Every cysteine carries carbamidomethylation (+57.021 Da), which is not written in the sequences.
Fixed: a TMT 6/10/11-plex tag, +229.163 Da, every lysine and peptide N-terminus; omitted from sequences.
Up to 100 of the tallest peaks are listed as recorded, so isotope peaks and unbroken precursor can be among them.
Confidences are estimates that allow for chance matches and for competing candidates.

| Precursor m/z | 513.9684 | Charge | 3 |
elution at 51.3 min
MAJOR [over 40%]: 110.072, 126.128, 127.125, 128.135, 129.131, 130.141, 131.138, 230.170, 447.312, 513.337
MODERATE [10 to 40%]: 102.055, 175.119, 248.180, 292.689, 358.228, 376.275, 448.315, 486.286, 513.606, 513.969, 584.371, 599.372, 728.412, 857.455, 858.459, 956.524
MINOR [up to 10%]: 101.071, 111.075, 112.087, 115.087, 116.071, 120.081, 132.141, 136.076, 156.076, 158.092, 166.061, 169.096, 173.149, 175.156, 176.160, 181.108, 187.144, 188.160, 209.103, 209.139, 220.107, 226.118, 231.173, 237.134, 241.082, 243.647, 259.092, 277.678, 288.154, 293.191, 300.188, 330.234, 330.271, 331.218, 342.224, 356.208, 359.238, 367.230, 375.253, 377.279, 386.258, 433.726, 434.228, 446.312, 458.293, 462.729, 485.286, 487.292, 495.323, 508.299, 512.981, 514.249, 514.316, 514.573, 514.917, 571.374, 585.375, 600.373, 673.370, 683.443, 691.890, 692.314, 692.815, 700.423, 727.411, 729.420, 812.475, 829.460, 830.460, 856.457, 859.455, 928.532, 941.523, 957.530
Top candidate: QQLEEVHAK
Confidence: 99%
Monoisotopic mass: 1538.8822 Da; Error: +0.7 ppm; Intensity explained: 82%; Bond coverage: 8 of 8
Peak identities:
imm. Q 101.071
imm. E 102.055
imm. H 110.072
imm. H iso1 111.075
reporter 126.128
reporter 127.125
reporter 128.135
reporter 129.131
reporter 130.141
reporter 131.138
reporter iso1 132.141
int(HA-CO) 181.108
int(HA) 209.103
int(VH-CO) 209.139
cleaved tag 230.170
cleaved tag iso1 231.173
int(VH) 237.134
int(EE-H2O) 241.082
int(EE) 259.092
y(3)^2 292.689
y(3)^2 iso1 293.191
a(1) 330.234
y(4)^2 342.224
b(1) 358.228
y(1) 376.275
y(1) iso1 377.279
y(2) 447.312
y(2) iso1 448.315
a(2) 458.293
b(2) 486.286
b(2) iso1 487.292
precursor^3 513.969
a(3) 571.374
y(3) 584.371
y(3) iso1 585.375
b(3) 599.372
b(3) iso1 600.373
y(4) 683.443
a(4) 700.423
b(4) 728.412
b(4) iso1 729.420
y(5) 812.475
a(5) 829.460
a(5) iso1 830.460
b(5) 857.455
b(5) iso1 858.459
b(5) iso2 859.455
a(6) 928.532
y(6) 941.523
b(6) 956.524
b(6) iso1 957.530

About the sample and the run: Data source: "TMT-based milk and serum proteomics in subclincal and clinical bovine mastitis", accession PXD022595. Taxon: Bos taurus. Sample details: material: serum. Digestion enzyme: trypsin. The instrument was Q Exactive.